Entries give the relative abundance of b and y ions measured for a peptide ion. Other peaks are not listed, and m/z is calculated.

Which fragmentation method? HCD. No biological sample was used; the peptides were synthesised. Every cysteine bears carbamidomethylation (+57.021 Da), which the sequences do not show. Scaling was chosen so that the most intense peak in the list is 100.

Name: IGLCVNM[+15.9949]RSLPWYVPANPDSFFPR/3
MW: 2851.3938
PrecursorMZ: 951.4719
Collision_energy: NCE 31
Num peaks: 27
171.113 2 b2
175.119 6 y1
272.172 5 y2
284.197 4 b3
433.214 3 y7^2
490.235 2 y8^2
524.257 4 b9^2
574.280 22 y10^2
580.799 8 b10^2
629.326 3 b11^2
653.341 18 y5
722.365 9 b12^2
768.367 6 y6
803.897 13 b13^2
853.431 4 b14^2
865.420 23 y7
979.463 10 y8
1047.507 8 b9
1050.500 9 y9
1147.553 100 y10
1155.560 3 y19^2
1160.591 33 b10
1246.621 11 y11
1370.162 3 y23^2
1409.685 6 y12
1606.787 4 b13
1705.855 4 b14

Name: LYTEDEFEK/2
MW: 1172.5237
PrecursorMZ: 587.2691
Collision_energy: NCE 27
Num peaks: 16
147.113 3 y1
276.155 2 y2
277.155 25 b2
378.202 3 b3
398.672 1 y6^2
423.224 4 y3
449.195 4 y7^2
507.245 1 b4
530.727 3 y8^2
552.266 5 y4
667.293 10 y5
796.336 13 y6
897.384 100 y7
898.383 33 b7
1027.426 1 b8
1060.447 18 y8

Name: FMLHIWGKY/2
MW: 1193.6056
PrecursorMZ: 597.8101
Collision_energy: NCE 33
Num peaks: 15
182.081 100 y1
279.116 36 b2
310.176 13 y2
367.198 60 y3
402.214 20 y6^2
458.756 7 y7^2
529.259 48 b4
553.277 40 y4
642.343 36 b5
666.361 16 y5
803.420 26 y6
828.423 8 b6
885.444 29 b7
916.504 22 y7
1013.539 8 b8

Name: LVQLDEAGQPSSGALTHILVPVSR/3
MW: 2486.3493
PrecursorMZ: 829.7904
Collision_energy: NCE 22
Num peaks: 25
175.119 2 y1
213.160 15 b2
341.218 38 b3
454.302 11 b4
458.272 12 y4
460.787 1 y8^2
557.341 2 y5
567.853 2 y10^2
569.329 11 b5
631.883 2 y12^2
670.425 4 y6
698.372 13 b6
767.441 100 y15^2
769.409 17 b7
783.509 2 y7
826.430 8 b8
831.470 13 y16^2
859.981 62 y17^2
895.500 32 y18^2
954.489 22 b9
960.021 19 y19^2
1015.549 2 b20^2
1017.534 39 y20^2
1074.076 28 y21^2
1138.106 22 y22^2

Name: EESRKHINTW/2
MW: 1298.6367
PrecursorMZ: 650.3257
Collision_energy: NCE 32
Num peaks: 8
205.097 25 y1
306.145 100 y2
521.283 43 y8^2
548.281 80 b9^2
630.321 54 b5
670.331 36 y5
767.379 70 b6
880.464 78 b7

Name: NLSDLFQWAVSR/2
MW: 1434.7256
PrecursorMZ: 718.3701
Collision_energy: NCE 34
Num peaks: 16
175.119 78 y1
228.134 55 b2
262.151 25 y2
315.166 11 b3
361.219 15 y3
430.193 9 b4
432.257 23 y4
543.277 4 b5
618.336 44 y5
690.346 5 b6
746.394 41 y6
893.463 65 y7
1006.547 32 y8
1121.574 23 y9
1208.606 100 y10
1321.690 4 y11

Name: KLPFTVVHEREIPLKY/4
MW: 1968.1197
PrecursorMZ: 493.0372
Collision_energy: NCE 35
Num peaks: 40
182.081 100 y1
242.186 49 b2
260.660 4 y4^2
294.181 2 b5^2
310.176 97 y2
339.239 58 b3
395.552 12 y9^3
403.236 1 b10^3
423.260 5 y3
428.575 7 y10^3
446.251 8 b11^3
459.774 2 y7^2
461.598 1 y11^3
483.945 6 b12^3
486.307 13 b4
495.280 3 y12^3
516.296 13 b13^3
520.313 44 y4
524.295 8 y8^2
526.300 5 b9^2
544.303 14 y13^3
576.654 48 y14^3
587.355 15 b5
592.825 47 y9^2
604.351 1 b10^2
614.349 3 y15^3
633.397 4 y5
642.359 28 y10^2
668.872 4 b11^2
686.424 9 b6
691.893 13 y11^2
725.414 17 b12^2
742.417 40 y12^2
773.941 9 b13^2
815.951 29 y13^2
830.483 5 b14^2
864.478 6 y14^2
918.541 2 y7
1047.583 5 y8
1184.642 3 y9

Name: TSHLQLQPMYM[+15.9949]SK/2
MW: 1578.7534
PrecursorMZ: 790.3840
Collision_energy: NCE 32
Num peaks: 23
147.113 10 y1
189.087 2 b2
234.145 25 y2
326.146 100 b3
381.180 24 y3
404.719 3 b7^2
439.230 39 b4
453.246 9 b8^2
518.766 2 b9^2
544.244 19 y4
567.289 38 b5
675.284 5 y5
680.373 28 b6
696.344 23 y11^2
739.860 2 y12^2
772.337 87 y6
808.431 34 b7
900.395 7 y7
1013.479 15 y8
1036.524 9 b9
1141.538 15 y9
1199.588 4 b10
1254.622 14 y10

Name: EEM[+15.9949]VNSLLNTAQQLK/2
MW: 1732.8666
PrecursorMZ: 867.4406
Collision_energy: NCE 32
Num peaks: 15
147.113 33 y1
259.092 20 b2
260.197 29 y2
388.255 33 y3
406.128 69 b3
505.196 13 b4
516.314 26 y4
587.351 36 y5
688.399 36 y6
802.442 76 y7
915.526 100 y8
1028.610 49 y9
1115.642 55 y10
1229.685 93 y11
1328.753 37 y12

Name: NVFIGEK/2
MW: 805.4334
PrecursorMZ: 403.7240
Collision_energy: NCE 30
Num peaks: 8
147.113 44 y1
214.119 24 b2
276.155 17 y2
333.177 91 y3
361.187 7 b3
446.261 44 y4
593.329 100 y5
692.398 6 y6

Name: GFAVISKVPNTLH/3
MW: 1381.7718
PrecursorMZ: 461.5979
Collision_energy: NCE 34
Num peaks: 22
156.077 88 y1
205.097 92 b2
269.161 14 y2
276.134 53 b3
291.156 9 y5^2
370.208 9 y3
375.203 7 b4
404.737 7 y7^2
448.253 15 y8^2
484.251 7 y4
488.287 2 b5
504.795 12 y9^2
507.293 2 b10^2
554.330 4 y10^2
575.319 1 b6
581.304 100 y5
589.848 3 y11^2
663.382 1 y12^2
680.373 22 y6
808.468 7 y7
895.500 16 y8
1008.584 3 y9

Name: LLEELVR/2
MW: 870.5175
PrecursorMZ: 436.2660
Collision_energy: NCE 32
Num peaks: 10
175.119 11 y1
227.175 12 b2
274.187 4 y2
356.218 1 b3
379.724 1 y6^2
387.271 11 y3
485.261 1 b4
516.314 22 y4
645.357 100 y5
758.441 32 y6